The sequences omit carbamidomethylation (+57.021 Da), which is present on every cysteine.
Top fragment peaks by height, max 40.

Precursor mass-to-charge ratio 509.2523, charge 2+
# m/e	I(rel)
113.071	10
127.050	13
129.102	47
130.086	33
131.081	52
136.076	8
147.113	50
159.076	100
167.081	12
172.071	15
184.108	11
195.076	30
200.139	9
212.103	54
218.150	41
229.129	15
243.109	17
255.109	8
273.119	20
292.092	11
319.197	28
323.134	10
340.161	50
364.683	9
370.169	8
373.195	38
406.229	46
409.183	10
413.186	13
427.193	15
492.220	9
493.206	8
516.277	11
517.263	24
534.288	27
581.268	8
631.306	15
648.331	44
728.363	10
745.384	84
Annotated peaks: b2 at 159.08; y7 at 745.38; internal NP at 212.10; a2 at 131.08; y1 at 147.11; internal PNQ at 340.16; y1-H2O at 129.10; y4 at 406.23; y6 at 648.33; y2 at 218.15; y7 2+ at 373.20; y1-NH3 at 130.09; y3 at 319.20; y5 at 534.29; y5-NH3 at 517.26; b3 at 273.12; internal NQ at 243.11; internal GN at 172.07; internal PNQS at 427.19; y6-NH3 at 631.31; internal NP-CO at 184.11; y5-H2O at 516.28; y7-NH3 at 728.36; y7-NH3 2+ at 364.68; y2-H2O at 200.14; b4 at 370.17; b3-H2O at 255.11
Ranking:
1) TGNPNQSTAK (very strong)
Elemental formula: C40H68N14O17 | Calculated mass: 1016.4887 Da | Precursor error: +1.3 ppm | Share of listed intensity explained: 85% | Organism: Drosophila melanogaster | Observed mass: 1016.490 Da | Residues the ladder does not order: T1-G2

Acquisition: Species: Drosophila melanogaster. Conditions of this sample: extract: affinity pull-down. Peptides were generated by digestion with trypsin. Peptides were fragmented with HCD and the spectra were recorded on Q Exactive.